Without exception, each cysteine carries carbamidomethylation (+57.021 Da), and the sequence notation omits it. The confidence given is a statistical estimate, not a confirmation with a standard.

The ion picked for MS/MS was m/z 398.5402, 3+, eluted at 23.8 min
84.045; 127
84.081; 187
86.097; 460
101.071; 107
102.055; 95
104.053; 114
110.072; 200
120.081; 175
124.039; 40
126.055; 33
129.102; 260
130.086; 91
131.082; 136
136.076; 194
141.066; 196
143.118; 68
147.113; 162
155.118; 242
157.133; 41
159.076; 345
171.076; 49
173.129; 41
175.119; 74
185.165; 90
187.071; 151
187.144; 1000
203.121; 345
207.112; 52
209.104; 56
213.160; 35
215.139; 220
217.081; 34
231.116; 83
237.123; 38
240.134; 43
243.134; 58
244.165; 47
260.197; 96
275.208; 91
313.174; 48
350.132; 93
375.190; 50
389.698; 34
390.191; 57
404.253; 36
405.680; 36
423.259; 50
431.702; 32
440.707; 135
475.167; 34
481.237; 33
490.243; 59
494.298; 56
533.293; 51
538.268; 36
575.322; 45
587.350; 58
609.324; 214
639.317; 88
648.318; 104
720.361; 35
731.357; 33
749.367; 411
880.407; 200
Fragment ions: 147.113 [y1], 275.208 [y2], 404.253 [y3], 533.293 [y4], 648.318 [y5], 749.367 [y6], 375.190 [y6++], 880.407 [y7], 440.707 [y7++], 490.243 [y8++], 215.139 [b2], 129.102 [y1-H2O], 130.086 [y1-NH3], 731.357 [y6-H2O], 431.702 [y7-H2O++], 481.237 [y8-H2O++], 538.268 [y9-NH3++], 187.144 [a2], 185.165 [LV-CO internal], 203.121 [VM-CO internal], 213.160 [LV internal], 217.081 [TD internal], 231.116 [VM internal], 475.167 [TDEE internal], 84.045 [immonium E-H2O], 84.081 [immonium K-NH3], 86.097 [immonium L/I], 102.055 [immonium E], 104.053 [immonium M]
Sequences that fit:
1) TLVMTDEEKK - 99%
PTMs: none; Monoisotopic mass: 1192.6009 Da; Mass error: -1.8 ppm; Matched intensity: 58%; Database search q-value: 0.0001; Measured neutral mass: 1192.599 Da

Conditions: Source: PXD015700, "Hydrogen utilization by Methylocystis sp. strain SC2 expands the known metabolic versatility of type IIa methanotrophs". Biological source: Methylocystis hydrogenophila. Sample details: strain: SC2; material: cells. The protease here was trypsin. Run on Q Exactive.